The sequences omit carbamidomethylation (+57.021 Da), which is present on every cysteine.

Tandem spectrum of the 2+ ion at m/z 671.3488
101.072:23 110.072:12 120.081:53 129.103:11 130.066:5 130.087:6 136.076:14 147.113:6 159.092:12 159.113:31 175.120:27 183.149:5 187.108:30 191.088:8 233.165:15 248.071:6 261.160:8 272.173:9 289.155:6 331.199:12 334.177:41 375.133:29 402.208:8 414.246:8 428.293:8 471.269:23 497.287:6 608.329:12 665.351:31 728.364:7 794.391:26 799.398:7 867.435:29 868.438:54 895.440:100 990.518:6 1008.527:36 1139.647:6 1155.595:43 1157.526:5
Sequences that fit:
1. SVFITEGHGPAAR (very high, 99%)
Modifications: none
Formula: C59H92N18O18
Precursor error: -0.5 ppm
Cleavages seen: 9 of 12
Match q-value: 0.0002
Measured neutral mass: 1340.683 Da
Residues the ladder does not order: S1-V2, P10-A12
Annotated peaks: 895.440 y9; 120.081 immonium F; 1155.595 y11; 334.177 b3; 1008.527 y10; 159.113 a2; 665.351 y7; 187.108 b2; 175.120 y1; 794.391 y8; 471.269 y5; 233.165 FI-28 internal; 608.329 y6; 110.072 immonium H; 414.246 y4; 261.160 FI internal; 990.518 y10-18

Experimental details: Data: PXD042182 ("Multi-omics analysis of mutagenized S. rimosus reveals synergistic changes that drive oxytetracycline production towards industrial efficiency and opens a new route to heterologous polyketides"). organism=Streptomyces rimosus subsp. rimosus. Recorded for this sample: material: cells. The digesting enzyme was trypsin. Data were collected on Q Exactive HF. Note that fragments of known charge are reported as if singly charged.